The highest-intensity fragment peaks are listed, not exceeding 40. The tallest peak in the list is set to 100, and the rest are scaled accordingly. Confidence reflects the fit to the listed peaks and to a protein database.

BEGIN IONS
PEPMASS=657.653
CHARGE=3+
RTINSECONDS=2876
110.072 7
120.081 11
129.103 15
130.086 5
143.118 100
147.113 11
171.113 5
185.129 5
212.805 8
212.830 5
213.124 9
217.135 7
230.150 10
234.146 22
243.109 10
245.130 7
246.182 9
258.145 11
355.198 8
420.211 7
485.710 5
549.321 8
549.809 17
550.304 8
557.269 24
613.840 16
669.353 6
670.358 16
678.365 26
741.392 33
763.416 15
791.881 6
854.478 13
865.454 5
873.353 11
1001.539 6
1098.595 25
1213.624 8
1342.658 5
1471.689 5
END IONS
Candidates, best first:
1) [Carbamidomethyl]-ISNQEEDPFIAIHADSK	85%
Elemental formula: C85H131N23O31 | Explained intensity: 76%
Assigned peaks: 110.072 Imm-H | 120.081 Imm-F | 129.103 y1-H2O | 130.086 y1-NH3 | 143.118 a1 | 147.113 y1 | 171.113 b1 | 185.129 int. IA | 217.135 int. PF-CO | 230.150 a2 | 234.146 y2 | 243.109 int. NQ | 245.130 int. PF | 258.145 b2 | 420.211 y4 | 549.809 y10²⁺ | 557.269 y5 | 670.358 y6 | 741.392 y7 | 791.881 y14-NH3²⁺ | 854.478 y8 | 873.353 b7 | 1001.539 y9 | 1098.595 y10 | 1213.624 y11 | 1342.658 y12 | 1471.689 y13

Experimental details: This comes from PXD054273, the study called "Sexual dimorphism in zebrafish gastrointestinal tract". Sample source (organism): Danio rerio. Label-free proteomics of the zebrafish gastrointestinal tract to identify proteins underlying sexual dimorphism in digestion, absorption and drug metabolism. Experimental condition: material: gastrointestinal tract. Proteins were digested with trypsin. MS/MS on Q Exactive HF, fragmentation by HCD.